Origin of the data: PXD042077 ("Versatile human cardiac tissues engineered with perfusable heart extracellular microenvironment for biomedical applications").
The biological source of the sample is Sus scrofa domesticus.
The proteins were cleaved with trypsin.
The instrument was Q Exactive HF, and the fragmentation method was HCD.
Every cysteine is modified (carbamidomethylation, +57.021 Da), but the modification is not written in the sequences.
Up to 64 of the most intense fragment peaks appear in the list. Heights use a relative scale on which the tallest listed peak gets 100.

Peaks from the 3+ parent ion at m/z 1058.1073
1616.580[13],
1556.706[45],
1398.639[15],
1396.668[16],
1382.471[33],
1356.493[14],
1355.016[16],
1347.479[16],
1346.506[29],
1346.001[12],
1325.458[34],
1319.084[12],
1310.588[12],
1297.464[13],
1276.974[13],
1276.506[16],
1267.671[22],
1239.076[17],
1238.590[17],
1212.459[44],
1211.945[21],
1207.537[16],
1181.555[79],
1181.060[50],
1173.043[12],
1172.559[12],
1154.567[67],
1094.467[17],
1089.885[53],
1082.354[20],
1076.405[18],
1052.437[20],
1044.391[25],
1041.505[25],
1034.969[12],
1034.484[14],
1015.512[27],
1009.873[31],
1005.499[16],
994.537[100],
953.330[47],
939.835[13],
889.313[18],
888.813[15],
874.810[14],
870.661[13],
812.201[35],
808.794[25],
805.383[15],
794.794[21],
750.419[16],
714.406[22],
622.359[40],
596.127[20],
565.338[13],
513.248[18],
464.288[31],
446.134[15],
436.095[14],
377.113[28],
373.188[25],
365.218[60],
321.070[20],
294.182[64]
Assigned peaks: 294.182: y2+ | 321.070: CC internal | 365.218: y3+ | 373.188: PFQ internal | 377.113: b3+ | 436.095: CCD internal | 464.288: y4+ | 565.338: y5+ | 596.127: CCCD internal | 622.359: y6+ | 750.419: y7+ | 808.794: b14++ | 812.201: b6+ | 888.813: b15++ | 889.313: b15++ 13C | 953.330: b16++ | 994.537: y9+ | 1009.873: b17++ | 1052.437: precursor-NH3+++ | 1082.354: b9+ | 1089.885: b18++ | 1154.567: y10+ | 1172.559: y21-NH3++ | 1181.060: y21++ | 1181.555: y21++ 13C | 1211.945: b20++ | 1325.458: b11+ | 1346.001: b23-H2O++ | 1346.506: b23-NH3++ | 1355.016: b23++ | 1382.471: b12+ | 1556.706: y13+ | 1616.580: b14+
Possible sequences:
- SECCCDGGRGWGPHCEICPFQGTVAFK (confidence 99%)
Modifications: only the fixed ones; Calculated mass: 3171.2878 Da; Explained intensity: 67%; Backbone bonds with an ion: 16 of 26; Neutral mass: 3171.300 Da; Order not shown by the fragments: S1-C3, C4-D6, G7-R9, G10-W11, P13-H14, P19-F20, F26-K27